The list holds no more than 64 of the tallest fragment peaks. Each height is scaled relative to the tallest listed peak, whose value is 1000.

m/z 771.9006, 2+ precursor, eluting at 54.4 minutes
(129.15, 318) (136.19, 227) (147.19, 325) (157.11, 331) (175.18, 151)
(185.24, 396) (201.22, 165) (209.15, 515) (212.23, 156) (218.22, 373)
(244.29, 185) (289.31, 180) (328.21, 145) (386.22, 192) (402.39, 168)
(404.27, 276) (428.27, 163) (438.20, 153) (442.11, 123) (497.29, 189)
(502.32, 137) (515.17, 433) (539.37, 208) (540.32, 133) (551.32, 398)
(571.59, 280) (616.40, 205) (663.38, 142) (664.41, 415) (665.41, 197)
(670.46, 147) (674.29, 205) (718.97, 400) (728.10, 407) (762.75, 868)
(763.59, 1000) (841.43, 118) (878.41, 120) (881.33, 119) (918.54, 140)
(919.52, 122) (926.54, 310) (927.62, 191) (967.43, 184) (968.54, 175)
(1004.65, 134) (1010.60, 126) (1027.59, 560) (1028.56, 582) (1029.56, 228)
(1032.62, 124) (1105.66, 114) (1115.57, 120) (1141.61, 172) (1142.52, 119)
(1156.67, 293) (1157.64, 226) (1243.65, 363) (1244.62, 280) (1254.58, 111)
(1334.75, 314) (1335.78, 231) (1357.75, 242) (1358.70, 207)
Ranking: {"HANDTNDIFLLAAK": "confident, 99%"}
Modifications: none; Formula: C68H107N19O22; Theoretical neutral mass: 1541.7838 Da; Precursor error: +1.8 ppm; Bonds covered: 9 of 13; Order not fixed by the main ion series: H1-A2, N3-D4, N6-I8
Identified fragments: 129.15: y1-H2O; 147.19: y1; 201.22: y2-NH3; 209.15: b2; 218.22: y2; 289.31: y3; 402.39: y4; 438.20: b4; 539.37: b5; 663.38: b12²⁺; 762.75: prec-H2O²⁺; 881.33: b8; 1004.65: y9; 1028.56: b9; 1029.56: b9 M+1; 1105.66: y10; 1141.61: b10; 1142.52: b10 M+1; 1254.58: b11; 1334.75: y12; 1335.78: y12 M+1

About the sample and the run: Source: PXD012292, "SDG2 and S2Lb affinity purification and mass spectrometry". Sample origin: Arabidopsis thaliana. Conditions of this sample: material: seedlings; time: 10 days old. Proteins were proteolysed with trypsin. Run on Orbitrap Fusion. Fragments were measured at unit resolution, so match them within 0.5 m/z.